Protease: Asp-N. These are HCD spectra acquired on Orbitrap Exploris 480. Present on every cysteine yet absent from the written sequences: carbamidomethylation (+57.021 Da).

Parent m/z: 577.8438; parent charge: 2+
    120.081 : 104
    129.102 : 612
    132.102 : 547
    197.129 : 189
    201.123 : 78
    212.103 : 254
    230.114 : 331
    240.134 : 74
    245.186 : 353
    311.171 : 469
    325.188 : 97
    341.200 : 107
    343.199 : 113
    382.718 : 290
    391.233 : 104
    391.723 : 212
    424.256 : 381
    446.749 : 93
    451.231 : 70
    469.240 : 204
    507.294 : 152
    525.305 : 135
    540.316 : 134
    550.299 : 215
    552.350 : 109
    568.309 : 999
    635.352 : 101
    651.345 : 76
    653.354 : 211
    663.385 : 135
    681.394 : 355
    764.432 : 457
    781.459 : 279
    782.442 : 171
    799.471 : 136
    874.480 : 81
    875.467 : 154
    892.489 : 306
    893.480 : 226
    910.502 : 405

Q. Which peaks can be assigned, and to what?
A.
132.102: y1 +L
245.186: y2 +I
469.240: b4
568.309: b5 +V
681.394: b6 +L
341.200: b6^2
782.442: b7 +T
391.723: b7^2
910.502: b8 +Q
240.134: b2-H2O
451.231: b4-H2O
550.299: b5-H2O
663.385: b6-H2O
764.432: b7-H2O
382.718: b7-H2O^2
892.489: b8-H2O
893.480: b8-NH3
446.749: b8-H2O^2
540.316: a5
212.103: int PN
230.114: int TQ
311.171: int PNV
325.188: int LTQ-H2O
343.199: int LTQ
424.256: int PNVL
525.305: int PNVLT

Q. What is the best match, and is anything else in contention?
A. {"[+42.0106]-SKPNVLTQIL": "almost certain"}